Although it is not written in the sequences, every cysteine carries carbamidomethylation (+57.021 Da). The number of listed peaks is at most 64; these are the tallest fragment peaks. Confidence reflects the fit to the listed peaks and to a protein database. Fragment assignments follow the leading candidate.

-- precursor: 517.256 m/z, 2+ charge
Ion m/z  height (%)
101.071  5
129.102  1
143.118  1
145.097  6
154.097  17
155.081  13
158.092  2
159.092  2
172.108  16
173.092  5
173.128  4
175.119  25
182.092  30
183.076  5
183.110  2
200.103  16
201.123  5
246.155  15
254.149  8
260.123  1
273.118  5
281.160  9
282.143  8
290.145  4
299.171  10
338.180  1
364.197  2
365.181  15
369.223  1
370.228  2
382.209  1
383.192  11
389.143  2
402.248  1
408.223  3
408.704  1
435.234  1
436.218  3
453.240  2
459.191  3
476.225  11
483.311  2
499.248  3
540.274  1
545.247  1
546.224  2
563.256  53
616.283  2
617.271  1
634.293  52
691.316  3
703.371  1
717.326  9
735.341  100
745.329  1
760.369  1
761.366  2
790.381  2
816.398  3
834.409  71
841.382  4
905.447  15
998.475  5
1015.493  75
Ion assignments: a1 101.071 | internal TA-CO 145.097 | internal TA-H2O 155.081 | y1-NH3 158.092 | imm(W) 159.092 | a2 172.108 | internal TA 173.092 | internal VT-CO 173.128 | y1 175.119 | b2-H2O 182.092 | b2-NH3 183.076 | b2 200.103 | internal VT 201.123 | internal TAS 260.123 | y2-NH3 273.118 | b3-H2O 281.160 | b3-NH3 282.143 | y2 290.145 | b3 299.171 | b4-H2O 382.209 | b4-NH3 383.192 | internal SWD 389.143 | y7-H2O²⁺ 408.704 | b5-H2O 453.240 | y3 476.225 | b6-H2O 540.274 | y4-H2O 545.247 | y4-NH3 546.224 | y4 563.256 | y5-H2O 616.283 | y5-NH3 617.271 | y5 634.293 | y6-H2O 717.326 | y6 735.341 | y7-H2O 816.398 | y7 834.409 | b8-H2O 841.382 | y8 905.447
Suggested sequence: QAVTASWDR
How sure: near certain, 99%
Modifications: none
Monoisotopic mass: 1032.4989 Da
Share of listed intensity explained: 75%
Bond coverage: 8 of 8
Observed mass: 1032.497 Da
Order not shown by the fragments: none

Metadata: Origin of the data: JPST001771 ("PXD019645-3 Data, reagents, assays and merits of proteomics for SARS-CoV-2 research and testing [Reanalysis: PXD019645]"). Sample details: material: cells. The enzyme used for digestion was trypsin. Mass spectrometer: Orbitrap Fusion Lumos.